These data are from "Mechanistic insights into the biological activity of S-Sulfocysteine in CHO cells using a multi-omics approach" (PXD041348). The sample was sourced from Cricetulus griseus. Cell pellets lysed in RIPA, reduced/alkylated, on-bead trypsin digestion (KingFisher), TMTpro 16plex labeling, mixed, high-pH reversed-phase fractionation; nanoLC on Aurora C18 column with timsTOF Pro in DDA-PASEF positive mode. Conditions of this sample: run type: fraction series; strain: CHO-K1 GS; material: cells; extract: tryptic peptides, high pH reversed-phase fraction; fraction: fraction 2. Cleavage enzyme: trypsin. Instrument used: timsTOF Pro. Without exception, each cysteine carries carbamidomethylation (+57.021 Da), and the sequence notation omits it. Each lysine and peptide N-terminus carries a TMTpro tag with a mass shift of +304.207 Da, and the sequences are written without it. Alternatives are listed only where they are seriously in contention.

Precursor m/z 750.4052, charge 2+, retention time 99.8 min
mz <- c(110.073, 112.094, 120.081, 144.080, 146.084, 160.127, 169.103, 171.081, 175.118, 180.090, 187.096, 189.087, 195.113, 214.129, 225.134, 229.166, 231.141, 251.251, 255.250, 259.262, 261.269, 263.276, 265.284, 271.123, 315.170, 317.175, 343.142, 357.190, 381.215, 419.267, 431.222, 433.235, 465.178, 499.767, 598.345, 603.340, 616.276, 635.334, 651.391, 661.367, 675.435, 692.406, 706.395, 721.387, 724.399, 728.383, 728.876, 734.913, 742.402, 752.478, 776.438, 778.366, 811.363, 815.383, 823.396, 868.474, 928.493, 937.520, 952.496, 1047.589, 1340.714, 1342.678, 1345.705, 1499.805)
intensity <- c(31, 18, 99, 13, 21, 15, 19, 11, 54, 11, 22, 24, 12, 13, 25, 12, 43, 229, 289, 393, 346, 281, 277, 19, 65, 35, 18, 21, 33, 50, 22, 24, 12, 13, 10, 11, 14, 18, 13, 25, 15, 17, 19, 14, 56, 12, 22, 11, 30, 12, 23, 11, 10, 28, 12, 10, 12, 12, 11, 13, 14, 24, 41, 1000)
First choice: NEIDSTLTFR
Estimated probability: 0.90
Theoretical neutral mass: 1498.7952 Da
Error: +0.4 ppm
Bond coverage: 3 of 9
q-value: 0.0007
Observed mass: 1498.796 Da
Residues the ladder does not order: N1-E2, I3-D4, S5-F9
Assignments: y1 at 175.118, y6 at 724.399, y8 at 952.496, y6-H2O at 706.395, precursor at 1499.805, immonium F at 120.081